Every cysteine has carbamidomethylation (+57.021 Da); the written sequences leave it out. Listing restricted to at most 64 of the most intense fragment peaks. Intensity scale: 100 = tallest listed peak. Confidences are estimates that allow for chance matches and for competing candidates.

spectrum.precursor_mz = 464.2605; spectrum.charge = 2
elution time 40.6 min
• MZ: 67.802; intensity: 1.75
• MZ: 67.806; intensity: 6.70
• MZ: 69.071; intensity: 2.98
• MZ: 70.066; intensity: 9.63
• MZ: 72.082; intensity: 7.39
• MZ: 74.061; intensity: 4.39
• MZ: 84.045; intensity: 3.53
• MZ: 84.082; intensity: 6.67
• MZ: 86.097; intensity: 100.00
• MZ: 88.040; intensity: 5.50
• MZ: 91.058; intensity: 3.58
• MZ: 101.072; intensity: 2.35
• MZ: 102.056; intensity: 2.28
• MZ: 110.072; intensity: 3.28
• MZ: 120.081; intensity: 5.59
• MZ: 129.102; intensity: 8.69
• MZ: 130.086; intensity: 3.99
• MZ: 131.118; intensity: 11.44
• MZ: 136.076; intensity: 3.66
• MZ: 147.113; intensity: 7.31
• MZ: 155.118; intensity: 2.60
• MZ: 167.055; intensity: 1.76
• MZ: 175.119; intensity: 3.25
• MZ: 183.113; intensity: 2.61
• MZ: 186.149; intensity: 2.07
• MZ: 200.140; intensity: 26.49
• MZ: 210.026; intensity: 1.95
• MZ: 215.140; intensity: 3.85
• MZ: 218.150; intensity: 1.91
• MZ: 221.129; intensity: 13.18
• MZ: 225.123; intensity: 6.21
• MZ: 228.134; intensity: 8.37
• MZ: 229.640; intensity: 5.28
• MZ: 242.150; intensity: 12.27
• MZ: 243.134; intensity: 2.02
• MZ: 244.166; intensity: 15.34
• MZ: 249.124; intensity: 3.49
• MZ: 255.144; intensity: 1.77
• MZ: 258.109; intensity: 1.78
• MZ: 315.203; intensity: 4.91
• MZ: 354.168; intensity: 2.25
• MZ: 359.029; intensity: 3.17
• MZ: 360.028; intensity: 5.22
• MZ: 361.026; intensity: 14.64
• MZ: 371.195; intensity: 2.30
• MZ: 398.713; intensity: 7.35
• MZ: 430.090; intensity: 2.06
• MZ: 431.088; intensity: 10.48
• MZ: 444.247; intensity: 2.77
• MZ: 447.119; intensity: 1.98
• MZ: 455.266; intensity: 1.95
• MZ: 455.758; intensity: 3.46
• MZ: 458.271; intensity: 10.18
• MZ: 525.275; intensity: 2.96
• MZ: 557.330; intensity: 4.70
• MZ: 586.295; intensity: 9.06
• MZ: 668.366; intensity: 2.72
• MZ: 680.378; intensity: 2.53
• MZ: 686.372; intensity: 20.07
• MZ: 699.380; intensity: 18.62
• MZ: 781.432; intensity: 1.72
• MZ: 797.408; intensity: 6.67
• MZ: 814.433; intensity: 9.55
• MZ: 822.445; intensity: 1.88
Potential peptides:
#1 IQELEAPK (tentative)
#2 IQEIEAPK (tentative)
Leucine and isoleucine cannot be told apart here.
Neutral mass: 926.506 Da
Annotated peaks for the leading candidate: 70.07 -> imm(P), 84.05 -> imm(E-H2O), 84.08 -> imm(K-NH3), 86.10 -> imm(L/I), 101.07 -> imm(Q), 102.06 -> imm(E), 129.10 -> y(1)-H2O, 130.09 -> y(1)-NH3, 147.11 -> y(1), 215.14 -> int. EL-CO, 225.12 -> b(2)-NH3, 242.15 -> b(2), 243.13 -> int. EL, 244.17 -> y(2), 258.11 -> int. QE, 315.20 -> y(3), 354.17 -> b(3)-NH3, 371.20 -> b(3), 398.71 -> y(7)-H2O++, 444.25 -> y(4), 557.33 -> y(5), 668.37 -> y(6)-H2O, 686.37 -> y(6), 797.41 -> y(7)-NH3, 814.43 -> y(7)

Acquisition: The study covers Caenorhabditis briggsae and Pristionchus pacificus. Recorded for this sample: material: whole animals (gravid adults); genotype: wild type; treatment: IgG control (rabbit IgG); time: adult; extract: immunoprecipitation. The peptides come from proteins digested with trypsin. These are HCD spectra acquired on Q Exactive Plus.